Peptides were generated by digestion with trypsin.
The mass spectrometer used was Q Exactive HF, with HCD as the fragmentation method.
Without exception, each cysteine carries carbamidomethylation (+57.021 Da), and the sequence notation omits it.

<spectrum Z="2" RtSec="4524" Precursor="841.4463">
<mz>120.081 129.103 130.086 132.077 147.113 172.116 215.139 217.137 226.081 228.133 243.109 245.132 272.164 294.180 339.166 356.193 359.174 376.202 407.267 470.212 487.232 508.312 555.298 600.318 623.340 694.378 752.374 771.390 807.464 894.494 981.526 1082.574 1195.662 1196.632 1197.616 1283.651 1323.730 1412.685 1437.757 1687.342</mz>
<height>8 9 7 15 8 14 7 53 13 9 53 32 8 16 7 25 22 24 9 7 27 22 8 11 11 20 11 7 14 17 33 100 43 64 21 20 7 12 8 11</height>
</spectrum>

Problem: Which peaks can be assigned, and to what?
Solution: 120.081 [imm. F]; 129.103 [y1-H2O]; 130.086 [y1-NH3]; 147.113 [y1]; 215.139 [int(IT)]; 217.137 [a2]; 228.133 [int(LN)]; 243.109 [int(NQ)]; 245.132 [b2]; 294.180 [y2]; 356.193 [int(LNQ)]; 359.174 [b3]; 407.267 [y3]; 470.212 [b4-NH3]; 487.232 [b4]; 508.312 [y4]; 600.318 [b5]; 623.340 [y5]; 694.378 [y6]; 807.464 [y7]; 894.494 [y8]; 981.526 [y9]; 1082.574 [y10]; 1195.662 [y11]; 1323.730 [y12]; 1437.757 [y13]

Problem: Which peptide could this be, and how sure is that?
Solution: MLNQITSSLADTLFK (confident, 99%)

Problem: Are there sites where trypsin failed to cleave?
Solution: It has none.